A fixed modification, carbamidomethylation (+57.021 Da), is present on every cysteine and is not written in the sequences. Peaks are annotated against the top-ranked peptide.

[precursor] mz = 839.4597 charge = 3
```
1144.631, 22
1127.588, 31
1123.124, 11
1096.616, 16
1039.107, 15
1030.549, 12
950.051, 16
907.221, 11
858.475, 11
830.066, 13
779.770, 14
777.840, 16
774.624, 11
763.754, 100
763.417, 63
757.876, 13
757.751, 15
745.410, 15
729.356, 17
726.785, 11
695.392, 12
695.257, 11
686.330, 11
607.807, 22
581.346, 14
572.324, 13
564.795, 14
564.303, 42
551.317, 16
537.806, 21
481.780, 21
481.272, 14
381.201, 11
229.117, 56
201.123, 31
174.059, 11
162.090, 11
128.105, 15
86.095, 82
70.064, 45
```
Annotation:
- 70.064: imm. P
- 86.095: imm. L/I
- 201.123: a2
- 229.117: b2
- 564.303: y11^2
- 607.807: y12^2
- 695.392: b12^2
- 745.410: y7
- 763.417: b14-18^2
- 1030.549: y10
- 1127.588: y11
- 1144.631: y21^2
Match: LDPDTLLHLK[+43.0058]LSPGDIIEIEGGK, probability 0.25

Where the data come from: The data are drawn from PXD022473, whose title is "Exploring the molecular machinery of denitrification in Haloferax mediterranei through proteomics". The sample derives from Haloferax mediterranei ATCC 33500. Conditions of this sample: strain: R-4 (ATCC 33500); material: membrane fraction (detergent micelles); genotype: wild type; treatment: anaerobic with 50 mM nitrate (denitrifying); time: 6 days anaerobic incubation; medium: 20% salt water with 0.5% yeast extract; extract: Triton X-100 solubilised membrane proteins; method: reversed-phase peptide LC, positive ESI QTOF, Auto MS/MS. enzyme=trypsin. How were the ions fragmented? By CID.